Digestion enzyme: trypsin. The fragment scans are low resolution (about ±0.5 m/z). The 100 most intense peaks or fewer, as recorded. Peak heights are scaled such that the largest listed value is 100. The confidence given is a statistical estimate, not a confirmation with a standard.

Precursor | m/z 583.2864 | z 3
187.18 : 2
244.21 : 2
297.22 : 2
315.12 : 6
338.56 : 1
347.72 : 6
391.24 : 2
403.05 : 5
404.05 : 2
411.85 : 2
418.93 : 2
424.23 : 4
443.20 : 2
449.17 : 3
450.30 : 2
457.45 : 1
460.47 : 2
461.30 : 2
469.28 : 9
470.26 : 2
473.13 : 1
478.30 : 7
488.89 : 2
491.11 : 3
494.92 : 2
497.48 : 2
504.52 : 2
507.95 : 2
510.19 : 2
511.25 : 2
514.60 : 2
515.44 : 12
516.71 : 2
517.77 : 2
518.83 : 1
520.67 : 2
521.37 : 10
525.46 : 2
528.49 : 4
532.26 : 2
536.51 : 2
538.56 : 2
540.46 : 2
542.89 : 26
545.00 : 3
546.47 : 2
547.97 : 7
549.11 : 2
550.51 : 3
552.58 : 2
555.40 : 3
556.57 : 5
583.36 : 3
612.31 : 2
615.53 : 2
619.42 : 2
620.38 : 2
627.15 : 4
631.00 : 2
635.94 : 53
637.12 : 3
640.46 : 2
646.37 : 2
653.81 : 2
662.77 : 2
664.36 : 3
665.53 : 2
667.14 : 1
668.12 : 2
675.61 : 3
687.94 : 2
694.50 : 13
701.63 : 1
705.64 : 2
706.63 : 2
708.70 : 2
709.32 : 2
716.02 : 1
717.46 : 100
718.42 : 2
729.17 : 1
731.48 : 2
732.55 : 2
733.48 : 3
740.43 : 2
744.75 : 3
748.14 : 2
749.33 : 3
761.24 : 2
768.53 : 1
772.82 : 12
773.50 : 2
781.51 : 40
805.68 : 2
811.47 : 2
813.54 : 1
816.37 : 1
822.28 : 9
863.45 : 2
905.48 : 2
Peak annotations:
540.46 → y5
694.50 → y7
347.72 → y7^2+
822.28 → y8
411.85 → y8^2+
542.89 → y10^2+
635.94 → y11^2+
717.46 → y12^2+
781.51 → y13^2+
521.37 → y13^3+
187.18 → b2
315.12 → b3
478.30 → b4
664.36 → b5
515.44 → y13-H2O^3+
469.28 → y4 or y9^2+
772.82 → y13-H2O^2+ or y13-NH3^2+
Ranking: {"DAQYWFDQPGAPKPK": "99%"}
Modifications: none; Chemical formula: C82H114N20O23; Monoisotopic mass: 1746.8366 Da; Mass error: +0.5 ppm; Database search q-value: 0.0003; Precursor neutral mass: 1746.837 Da